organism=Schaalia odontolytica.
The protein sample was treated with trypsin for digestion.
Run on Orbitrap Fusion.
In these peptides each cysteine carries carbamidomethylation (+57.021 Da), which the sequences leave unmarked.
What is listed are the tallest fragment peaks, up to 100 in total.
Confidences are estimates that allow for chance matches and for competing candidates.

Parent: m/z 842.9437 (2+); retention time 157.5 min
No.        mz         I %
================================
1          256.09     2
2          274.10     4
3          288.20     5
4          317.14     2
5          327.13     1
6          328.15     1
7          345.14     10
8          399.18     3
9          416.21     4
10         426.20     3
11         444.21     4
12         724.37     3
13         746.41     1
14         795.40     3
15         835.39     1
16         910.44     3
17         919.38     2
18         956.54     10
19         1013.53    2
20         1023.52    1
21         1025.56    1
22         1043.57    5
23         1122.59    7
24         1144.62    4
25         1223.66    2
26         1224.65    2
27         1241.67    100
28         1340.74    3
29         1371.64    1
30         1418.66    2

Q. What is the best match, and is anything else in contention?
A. GTDAVPTSPLTLEDLR
Assignment confidence: 99%

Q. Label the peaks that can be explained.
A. 1241.67 y11, 345.14 b4, 956.54 y8, 1043.57 y9, 288.20 y2, 416.21 a5, 444.21 b5, 274.10 b3, 1144.62 y10, 1340.74 y12, 426.20 b5-H2O, 317.14 a4, 1223.66 y11-H2O, 256.09 b3-H2O, 1224.65 y11-NH3, 1025.56 y9-H2O, 746.41 y6, 327.13 b4-H2O

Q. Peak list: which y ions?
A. y2, y6, y8, y9, y10, y11 and y12.

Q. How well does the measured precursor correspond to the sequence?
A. m/z calculated: 842.9412. Resulting error: +2.9 ppm.

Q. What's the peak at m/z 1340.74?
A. That peak, m/z 1340.74, is y12: the last 12 residues (VPTSPLTLEDLR), charge 1+.